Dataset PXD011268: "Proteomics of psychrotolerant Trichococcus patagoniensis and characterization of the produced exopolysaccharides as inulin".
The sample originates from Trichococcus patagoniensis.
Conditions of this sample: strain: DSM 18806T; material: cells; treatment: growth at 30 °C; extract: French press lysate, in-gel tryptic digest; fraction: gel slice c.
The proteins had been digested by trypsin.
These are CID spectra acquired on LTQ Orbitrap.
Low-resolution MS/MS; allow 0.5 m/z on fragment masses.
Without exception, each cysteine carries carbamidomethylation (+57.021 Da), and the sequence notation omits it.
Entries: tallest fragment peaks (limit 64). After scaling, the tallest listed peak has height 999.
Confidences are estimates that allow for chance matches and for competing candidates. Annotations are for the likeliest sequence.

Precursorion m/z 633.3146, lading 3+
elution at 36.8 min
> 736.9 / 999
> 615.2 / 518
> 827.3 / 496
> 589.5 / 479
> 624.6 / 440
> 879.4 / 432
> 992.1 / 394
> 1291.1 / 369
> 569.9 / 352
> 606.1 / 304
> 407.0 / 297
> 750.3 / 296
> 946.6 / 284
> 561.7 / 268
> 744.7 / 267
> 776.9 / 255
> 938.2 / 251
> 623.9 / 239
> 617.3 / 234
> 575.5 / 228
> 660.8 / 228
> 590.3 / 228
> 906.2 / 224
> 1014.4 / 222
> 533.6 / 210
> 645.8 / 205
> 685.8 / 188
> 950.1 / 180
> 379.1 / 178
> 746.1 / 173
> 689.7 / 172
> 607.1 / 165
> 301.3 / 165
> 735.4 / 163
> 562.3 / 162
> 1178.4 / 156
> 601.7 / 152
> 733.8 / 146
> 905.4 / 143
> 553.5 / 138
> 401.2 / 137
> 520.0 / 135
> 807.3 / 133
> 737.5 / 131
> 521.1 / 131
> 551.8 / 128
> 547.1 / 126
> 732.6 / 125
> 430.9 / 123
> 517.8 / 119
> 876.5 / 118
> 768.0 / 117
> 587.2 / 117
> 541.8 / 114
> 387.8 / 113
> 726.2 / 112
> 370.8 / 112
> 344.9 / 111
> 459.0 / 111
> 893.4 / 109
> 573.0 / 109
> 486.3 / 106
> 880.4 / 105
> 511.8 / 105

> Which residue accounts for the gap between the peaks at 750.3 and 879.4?
Peak-to-peak difference 129.1; matches glutamate (E), residue mass 129.0.

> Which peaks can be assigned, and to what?
589.5 (b10 2+), 879.4 (b7), 992.1 (b8), 407.0 (y3), 750.3 (b6), 906.2 (y8), 746.1 (b13 2+), 689.7 (b12 2+), 1178.4 (b10), 520.0 (y4), 876.5 (b15 2+ or y15-H2O 2+), 459.0 (b4), 880.4 (b7 iso1)

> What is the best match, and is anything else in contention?
QNDTYQEIEGISIYPK - confident

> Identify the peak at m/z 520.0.
Ion: y4. m/z: 520.0. Corresponds to the last 4 residues (IYPK), charge 1+.